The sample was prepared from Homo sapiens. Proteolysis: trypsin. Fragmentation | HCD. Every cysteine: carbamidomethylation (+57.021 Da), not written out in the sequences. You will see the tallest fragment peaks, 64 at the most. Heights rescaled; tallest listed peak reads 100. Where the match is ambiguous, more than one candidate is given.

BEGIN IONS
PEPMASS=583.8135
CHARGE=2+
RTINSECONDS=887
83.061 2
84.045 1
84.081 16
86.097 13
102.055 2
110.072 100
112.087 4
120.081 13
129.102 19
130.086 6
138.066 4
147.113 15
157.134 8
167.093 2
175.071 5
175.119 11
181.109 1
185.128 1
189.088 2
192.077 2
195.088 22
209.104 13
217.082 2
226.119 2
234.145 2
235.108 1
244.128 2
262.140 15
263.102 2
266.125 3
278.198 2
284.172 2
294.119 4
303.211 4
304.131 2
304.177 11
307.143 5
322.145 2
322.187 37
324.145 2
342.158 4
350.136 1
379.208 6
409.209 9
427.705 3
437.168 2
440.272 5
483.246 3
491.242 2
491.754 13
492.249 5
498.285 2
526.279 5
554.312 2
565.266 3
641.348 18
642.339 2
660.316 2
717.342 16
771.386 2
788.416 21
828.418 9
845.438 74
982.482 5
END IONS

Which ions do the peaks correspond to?
84.081,imm K-NH3
86.097,imm L/I
110.072,imm H
112.087,imm R-NH3
120.081,imm F
129.102,y1-H2O
130.086,y1-NH3
147.113,y1
157.134,a2
167.093,internal-HG-CO
181.109,internal-AH-CO
185.128,b2
195.088,internal-HG
209.104,internal-AH
235.108,internal-FS
266.125,internal-AHG
303.211,y2
304.177,b3-H2O
322.187,b3
342.158,internal-HGF
379.208,b4
440.272,y3
491.754,y8^2
498.285,a5
526.279,b5
554.312,y4
641.348,y5
771.386,y6-NH3
788.416,y6
828.418,y7-NH3
845.438,y7

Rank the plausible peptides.
LAHGFSNHRK
Confidence: near certain

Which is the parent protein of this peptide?
E3 ubiquitin-protein ligase HUWE1 (HUWE1, Q7Z6Z7), residues 263 to 272.

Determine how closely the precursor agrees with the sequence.
The calculated m/z is 583.8125, so the error is +1.7 ppm.

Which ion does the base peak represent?
The annotation at m/z 110.072 is imm H, which stands for the immonium ion of histidine.

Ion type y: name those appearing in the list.
y1, y2, y3, y4, y5, y6, y7 and y8.